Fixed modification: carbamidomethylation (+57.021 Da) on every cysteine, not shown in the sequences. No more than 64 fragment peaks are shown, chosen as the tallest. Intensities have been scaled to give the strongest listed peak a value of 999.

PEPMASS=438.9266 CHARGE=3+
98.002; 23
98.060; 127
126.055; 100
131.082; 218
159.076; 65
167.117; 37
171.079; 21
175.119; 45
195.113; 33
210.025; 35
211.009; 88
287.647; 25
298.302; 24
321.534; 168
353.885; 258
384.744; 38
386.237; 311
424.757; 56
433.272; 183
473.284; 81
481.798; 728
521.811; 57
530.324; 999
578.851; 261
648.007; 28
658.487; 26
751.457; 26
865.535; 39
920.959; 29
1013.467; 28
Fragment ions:
mz,ion
175.119,y1 +R
384.744,y7++
865.535,y8 +P
433.272,y8++
481.798,y9++ +P
530.324,y10++ +P
353.885,y10+++
578.851,y11++ +P
386.237,y11+++
159.076,b2 +SA
751.457,y7-NH3
424.757,y8-NH3++
473.284,y9-NH3++
521.811,y10-NH3++
131.082,a2
167.117,internal-PP-CO
195.113,internal-PP
Assignment: SAPPPPGLRPVAR
ID confidence: 0.99
Alternative assignments: nothing close
Theoretical neutral mass: 1313.7568 Da
Intensity explained: 83%
Cleavages seen: 6 of 12
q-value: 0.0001
Precursor neutral mass: 1313.758 Da
Order not shown by the fragments: S1-A2, G7-A12

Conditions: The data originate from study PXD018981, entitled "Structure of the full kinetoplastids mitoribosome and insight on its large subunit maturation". Organisms in this study: Leishmania tarentolae and Trypanosoma cruzi cruzi. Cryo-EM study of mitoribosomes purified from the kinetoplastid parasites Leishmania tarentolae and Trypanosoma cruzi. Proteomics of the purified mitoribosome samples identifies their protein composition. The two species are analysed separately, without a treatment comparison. Proteolysis: trypsin. What were the spectra measured on? Q Exactive.